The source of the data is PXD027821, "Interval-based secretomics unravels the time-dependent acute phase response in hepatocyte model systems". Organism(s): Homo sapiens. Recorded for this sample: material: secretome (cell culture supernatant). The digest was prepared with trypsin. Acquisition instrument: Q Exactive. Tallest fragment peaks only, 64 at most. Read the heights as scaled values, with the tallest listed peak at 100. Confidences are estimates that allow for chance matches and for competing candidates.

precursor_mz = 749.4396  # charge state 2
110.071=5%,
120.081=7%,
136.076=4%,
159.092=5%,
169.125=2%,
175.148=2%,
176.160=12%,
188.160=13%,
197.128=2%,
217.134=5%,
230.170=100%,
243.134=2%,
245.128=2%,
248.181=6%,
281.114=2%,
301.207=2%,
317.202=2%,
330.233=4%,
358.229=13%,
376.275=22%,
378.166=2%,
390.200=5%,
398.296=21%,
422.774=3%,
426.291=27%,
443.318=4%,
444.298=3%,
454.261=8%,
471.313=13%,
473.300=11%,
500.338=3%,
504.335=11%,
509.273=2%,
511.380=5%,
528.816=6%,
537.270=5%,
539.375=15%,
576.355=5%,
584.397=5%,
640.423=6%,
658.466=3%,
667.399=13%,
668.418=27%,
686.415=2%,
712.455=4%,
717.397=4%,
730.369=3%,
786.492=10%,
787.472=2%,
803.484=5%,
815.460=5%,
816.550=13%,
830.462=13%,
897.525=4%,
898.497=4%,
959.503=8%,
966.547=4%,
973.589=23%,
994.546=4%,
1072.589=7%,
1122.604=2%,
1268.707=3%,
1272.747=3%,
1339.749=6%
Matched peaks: 376.275 is y1 +K[TMT6plex], 504.335 is y2 +Q, 667.399 is y3 +Y, 830.462 is y4 +Y, 959.503 is y5 +E, 1072.589 is y6 +L, 426.291 is b2 +[TMT6plex]-PV, 539.375 is b3 +L, 668.418 is b4 +E, 994.546 is b6 +YY, 1122.604 is b7 +Q, 398.296 is a2, 511.380 is a3, 640.423 is a4, 966.547 is a6, 136.076 is imm. Y, 230.170 is tag ion
Best hit: [TMT6plex]-PVLEYYQK[TMT6plex]
Match confidence: 0.99
Modified residues: a TMT 6/10/11-plex tag on the N-terminus and a TMT 6/10/11-plex tag on K8; Formula: C66[13C]8H114N12[15N]2O18; Theoretical neutral mass: 1496.8645 Da; Cleavages seen: 6 of 7; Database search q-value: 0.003; Measured neutral mass: 1496.865 Da; Residues the ladder does not order: P1-V2